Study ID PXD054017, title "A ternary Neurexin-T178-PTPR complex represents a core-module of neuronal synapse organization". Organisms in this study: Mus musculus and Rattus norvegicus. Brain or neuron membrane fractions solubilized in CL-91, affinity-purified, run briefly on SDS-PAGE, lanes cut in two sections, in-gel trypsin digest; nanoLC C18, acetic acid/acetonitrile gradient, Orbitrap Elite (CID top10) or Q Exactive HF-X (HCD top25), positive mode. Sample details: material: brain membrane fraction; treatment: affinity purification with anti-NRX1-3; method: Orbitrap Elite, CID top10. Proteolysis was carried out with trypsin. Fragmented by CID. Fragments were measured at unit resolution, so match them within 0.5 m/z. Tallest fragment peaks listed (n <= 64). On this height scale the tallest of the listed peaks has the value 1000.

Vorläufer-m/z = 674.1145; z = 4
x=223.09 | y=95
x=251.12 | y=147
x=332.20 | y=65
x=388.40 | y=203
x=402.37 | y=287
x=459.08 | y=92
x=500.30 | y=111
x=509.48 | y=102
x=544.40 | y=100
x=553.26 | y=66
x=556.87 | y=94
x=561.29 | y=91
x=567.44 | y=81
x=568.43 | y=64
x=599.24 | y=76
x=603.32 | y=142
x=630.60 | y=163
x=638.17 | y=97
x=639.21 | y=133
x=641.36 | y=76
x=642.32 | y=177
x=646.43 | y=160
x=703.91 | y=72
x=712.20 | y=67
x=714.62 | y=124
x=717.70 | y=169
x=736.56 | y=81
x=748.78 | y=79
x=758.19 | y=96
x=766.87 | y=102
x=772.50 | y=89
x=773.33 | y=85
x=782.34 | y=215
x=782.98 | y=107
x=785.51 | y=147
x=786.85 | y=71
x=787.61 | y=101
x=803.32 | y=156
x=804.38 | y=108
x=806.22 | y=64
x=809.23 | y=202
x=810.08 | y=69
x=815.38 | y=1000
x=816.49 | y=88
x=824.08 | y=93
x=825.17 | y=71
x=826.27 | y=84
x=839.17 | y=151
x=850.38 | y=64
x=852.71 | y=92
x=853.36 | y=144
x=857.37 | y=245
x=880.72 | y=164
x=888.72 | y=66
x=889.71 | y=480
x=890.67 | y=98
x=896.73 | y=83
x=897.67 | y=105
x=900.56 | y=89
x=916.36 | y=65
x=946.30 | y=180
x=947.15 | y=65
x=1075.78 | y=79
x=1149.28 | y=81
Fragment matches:
223.09,a(2)
251.12,b(2)
332.20,b(3)-H2O
402.37,b(7) 2+
459.08,b(8) 2+
509.48,b(9) 2+
544.40,y(4)
630.60,b(11) 2+
641.36,y(5)-H2O
642.32,y(5)-NH3
714.62,b(13)-H2O 2+
717.70,b(19) 3+ or y(12) 2+
766.87,b(14) 2+
782.34,y(13) 2+ or y(20) 3+
787.61,y(6)
803.32,b(7)
815.38,y(21) 3+
824.08,b(15) 2+
839.17,y(14) 2+
889.71,y(15) 2+
897.67,b(16) 2+
900.56,y(7)
916.36,b(8)
946.30,y(16) 2+
1075.78,b(19) 2+
1149.28,b(20) 2+
Proposed sequence: HIVVC(cam)GHITLESVSNFLKDFLHK
Match probability: 0.99
Modified residues: carbamidomethylation on C5 | Formula: C123H193N33O33S | Theoretical neutral mass: 2692.4159 Da | Mass error: +4.8 ppm | Intensity explained: 53% | Bond coverage: 11 of 22 | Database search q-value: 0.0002 | Observed mass: 2692.429 Da | Stretches of unproven order: H1-I2, V3-H7, L10-E11, S12-S14, K18-D19, L21-K23